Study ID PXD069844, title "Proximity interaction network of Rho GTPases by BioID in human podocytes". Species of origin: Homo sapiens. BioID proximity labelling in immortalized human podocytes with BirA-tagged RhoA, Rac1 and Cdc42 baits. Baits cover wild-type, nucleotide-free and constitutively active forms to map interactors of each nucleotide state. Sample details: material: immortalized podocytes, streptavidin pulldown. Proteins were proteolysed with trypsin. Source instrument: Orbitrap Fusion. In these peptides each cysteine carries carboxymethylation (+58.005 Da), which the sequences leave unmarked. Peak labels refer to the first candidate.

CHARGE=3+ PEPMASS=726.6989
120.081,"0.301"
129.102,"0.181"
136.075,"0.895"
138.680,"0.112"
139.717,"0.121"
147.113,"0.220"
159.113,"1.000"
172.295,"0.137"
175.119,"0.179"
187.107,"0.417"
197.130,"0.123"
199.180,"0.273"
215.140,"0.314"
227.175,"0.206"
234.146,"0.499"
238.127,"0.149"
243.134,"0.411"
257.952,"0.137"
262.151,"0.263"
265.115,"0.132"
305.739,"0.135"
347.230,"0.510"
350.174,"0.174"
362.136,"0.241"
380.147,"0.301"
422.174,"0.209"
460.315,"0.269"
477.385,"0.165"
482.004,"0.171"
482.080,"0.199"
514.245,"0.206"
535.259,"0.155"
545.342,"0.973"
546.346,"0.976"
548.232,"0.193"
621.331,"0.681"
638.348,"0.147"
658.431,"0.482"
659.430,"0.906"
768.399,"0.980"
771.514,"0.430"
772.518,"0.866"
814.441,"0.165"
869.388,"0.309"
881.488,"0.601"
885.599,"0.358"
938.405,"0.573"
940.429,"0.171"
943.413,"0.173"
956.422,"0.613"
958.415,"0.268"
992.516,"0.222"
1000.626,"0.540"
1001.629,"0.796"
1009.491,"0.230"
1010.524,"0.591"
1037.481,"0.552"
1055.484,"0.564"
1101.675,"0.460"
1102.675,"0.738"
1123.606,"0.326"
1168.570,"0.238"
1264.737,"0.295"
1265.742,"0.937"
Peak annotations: 147.113 = y1 +K | 234.146 = y2 +S | 347.230 = y3 +L | 460.315 = y4 +I | 621.331 = y5 +C | 768.399 = y6 +F | 881.488 = y7 +L | 1010.524 = y8 +E | 1123.606 = y9 +L | 227.175 = b2 +IL | 869.388 = b8 | 956.422 = b9 +S | 1055.484 = b10 +V | 1168.570 = b11 +L | 129.102 = y1-H2O | 992.516 = y8-H2O | 938.405 = b9-H2O | 1037.481 = b10-H2O | 199.180 = a2 | 422.174 = int LFC | 535.259 = int LFCI | 120.081 = imm. F
Best match: ILACHGTDSVLELFCILSK
Assignment confidence: firm
Modified residues: only the fixed ones; Monoisotopic mass: 2177.0748 Da; Share of listed intensity explained: 36%; Backbone bonds with an ion: 12 of 18; Protein: WD repeat-containing protein 3 (WDR3, Q9UNX4); Residues: 293-311; Residues whose order the peaks leave open: A3-D8
Probably co-isolated: SVYTDILIGLLSR, 2+, precursor 725.42. Ions: 175.119 = y1 | 187.107 = b2 | 262.151 = y2 | 350.174 = b3 | 545.342 = y5 | 658.431 = y6 | 771.514 = y7